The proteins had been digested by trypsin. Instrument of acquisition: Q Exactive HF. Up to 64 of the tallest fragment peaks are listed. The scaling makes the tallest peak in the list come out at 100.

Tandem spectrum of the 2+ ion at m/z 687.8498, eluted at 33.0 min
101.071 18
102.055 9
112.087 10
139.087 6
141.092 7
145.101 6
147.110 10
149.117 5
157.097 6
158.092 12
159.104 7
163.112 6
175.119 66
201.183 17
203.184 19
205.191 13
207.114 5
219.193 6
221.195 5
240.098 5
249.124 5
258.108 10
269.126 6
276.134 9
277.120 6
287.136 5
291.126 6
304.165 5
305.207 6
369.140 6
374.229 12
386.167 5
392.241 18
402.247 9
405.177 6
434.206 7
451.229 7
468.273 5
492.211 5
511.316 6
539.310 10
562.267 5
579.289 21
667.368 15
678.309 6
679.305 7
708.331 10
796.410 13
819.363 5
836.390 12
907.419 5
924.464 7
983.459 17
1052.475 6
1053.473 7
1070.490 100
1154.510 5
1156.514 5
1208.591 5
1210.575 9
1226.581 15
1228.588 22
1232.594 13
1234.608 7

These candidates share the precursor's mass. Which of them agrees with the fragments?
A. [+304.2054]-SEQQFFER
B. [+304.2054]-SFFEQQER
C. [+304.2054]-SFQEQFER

C.

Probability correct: 99%
Peak labels:
m/z 101.071: Imm-Q
m/z 102.055: Imm-E
m/z 112.087: Imm-R-NH3
m/z 158.092: y1-NH3
m/z 175.119: y1
m/z 287.136: y2-NH3
m/z 304.165: y2
m/z 386.167: internal QEQ
m/z 392.241: b1
m/z 405.177: internal FQE
m/z 434.206: y3-NH3
m/z 451.229: y3
m/z 511.316: a2
m/z 539.310: b2
m/z 562.267: y4-NH3
m/z 579.289: y4
m/z 667.368: b3
m/z 708.331: y5
m/z 796.410: b4
m/z 819.363: y6-NH3
m/z 836.390: y6
m/z 924.464: b5
m/z 983.459: y7